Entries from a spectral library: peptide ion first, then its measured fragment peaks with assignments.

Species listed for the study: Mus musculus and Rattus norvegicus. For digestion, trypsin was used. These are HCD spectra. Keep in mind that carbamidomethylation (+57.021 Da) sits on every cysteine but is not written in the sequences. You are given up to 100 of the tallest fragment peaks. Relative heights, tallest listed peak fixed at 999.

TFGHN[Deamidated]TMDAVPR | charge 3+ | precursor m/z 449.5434
<peaks>
101.071   143
102.055   66
104.016   72
104.053   238 "immonium M"
110.071   470 "immonium H"
112.087   68 "immonium R-NH3"
115.087   67
120.081   999 "immonium F"
129.102   691
130.032   141
130.086   123
136.076   494
143.117   140
147.058   299
147.112   197
157.096   84
158.092   106 "y1-NH3"
159.076   90
167.093   132
169.133   90
173.128   105
175.103   68
175.119   917 "y1"
176.106   277
178.061   95
185.166   75
186.088   141
187.071   74
195.087   257
197.128   375
199.180   73
200.139   157
201.123   62
207.112   126
214.082   178
221.128   765 "a2"
223.156   73
235.118   93
242.149   144
244.165   291
249.123   86 "b2"
251.149   142
255.144   329 "y2-NH3"
272.171   858 "y2"
282.144   77
287.134   95
302.147   65
302.365   157
304.163   190
310.113   94 "internal GHN[Deamidated]"
316.144   67
322.186   131
332.134   65
342.154   65 "internal FGH"
350.145   73
357.249   222
357.664   148
371.238   221 "y3"
407.225   83
411.162   82 "internal GHN[Deamidated]T"
414.242   235
419.240   86
420.241   97
442.277   724 "y4"
466.254   90
467.224   693
472.286   138
488.261   131
521.242   112 "y9²⁺"
522.292   77
522.797   207
527.790   128
532.241   94
534.267   238
538.261   779
540.278   97 "y5-NH3"
557.303   714 "y5"
573.321   347
594.281   87
603.287   148
637.326   158
641.260   74 "b6-H2O"
648.370   109
649.369   196
657.229   134
657.345   110
659.265   112
663.375   63
672.400   378
686.407   124
688.343   139 "y6"
708.310   140
725.423   75
743.438   187
750.412   100
789.393   156 "y7"
886.411   66 "y8-H2O"
904.415   231 "y8"
905.396   62
976.376   65 "b9"
</peaks>
Match confidence: 99%